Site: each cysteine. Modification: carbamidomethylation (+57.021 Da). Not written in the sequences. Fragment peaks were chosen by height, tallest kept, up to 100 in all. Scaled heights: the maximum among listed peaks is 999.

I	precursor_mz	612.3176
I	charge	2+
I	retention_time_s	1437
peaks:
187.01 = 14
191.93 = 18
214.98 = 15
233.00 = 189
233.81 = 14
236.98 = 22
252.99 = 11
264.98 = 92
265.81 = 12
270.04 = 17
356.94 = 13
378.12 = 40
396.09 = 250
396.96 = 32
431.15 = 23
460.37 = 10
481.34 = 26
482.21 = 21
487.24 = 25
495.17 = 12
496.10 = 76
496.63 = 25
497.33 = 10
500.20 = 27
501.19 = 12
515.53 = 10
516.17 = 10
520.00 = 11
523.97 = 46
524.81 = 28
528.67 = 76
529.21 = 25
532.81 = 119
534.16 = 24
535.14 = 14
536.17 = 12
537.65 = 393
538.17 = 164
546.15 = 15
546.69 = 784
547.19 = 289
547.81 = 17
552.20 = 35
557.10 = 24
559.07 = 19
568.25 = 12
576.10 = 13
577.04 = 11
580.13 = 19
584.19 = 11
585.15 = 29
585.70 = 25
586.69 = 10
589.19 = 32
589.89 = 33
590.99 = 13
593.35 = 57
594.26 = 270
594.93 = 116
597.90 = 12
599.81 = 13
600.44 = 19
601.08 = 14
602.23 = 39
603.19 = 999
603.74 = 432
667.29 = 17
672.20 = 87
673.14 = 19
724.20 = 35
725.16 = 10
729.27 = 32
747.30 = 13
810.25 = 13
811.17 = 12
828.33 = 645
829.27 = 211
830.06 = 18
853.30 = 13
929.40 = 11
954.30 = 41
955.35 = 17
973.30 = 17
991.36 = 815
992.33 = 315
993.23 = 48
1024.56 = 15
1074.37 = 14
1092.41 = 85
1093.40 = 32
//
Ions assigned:
672.20,y6
729.27,y7 +G
828.33,y8 +V
991.36,y9 +Y
496.10,y9^2
1092.41,y10 +T
546.69,y10^2
233.00,b2 +MT
396.09,b3 +Y
552.20,b5 +VG
537.65,y10-18^2
378.12,b3-18
534.16,b5-18
603.19,precursor-18^2
396.96,b3 isotope
673.14,y6 isotope
829.27,y8 isotope
992.33,y9 isotope
1093.40,y10 isotope
Rank 1: MTYVGVGANRR [confident]
Formula: C51H86N18O15S
Calculated monoisotopic mass: 1222.6241 Da
Matched intensity: 65%
Bonds covered: 5 of 10
Precursor neutral mass: 1222.621 Da
Order taken from the database: V6-R11

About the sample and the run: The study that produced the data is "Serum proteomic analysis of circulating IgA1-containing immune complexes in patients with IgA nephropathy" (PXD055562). Biological source: Homo sapiens. Conditions of this sample: material: blood serum; extract: polymeric IgA1 fraction. Enzyme: trypsin. The experiment used LTQ Orbitrap Velos as its mass spectrometer. MS2 resolution: low (0.5 m/z tolerance).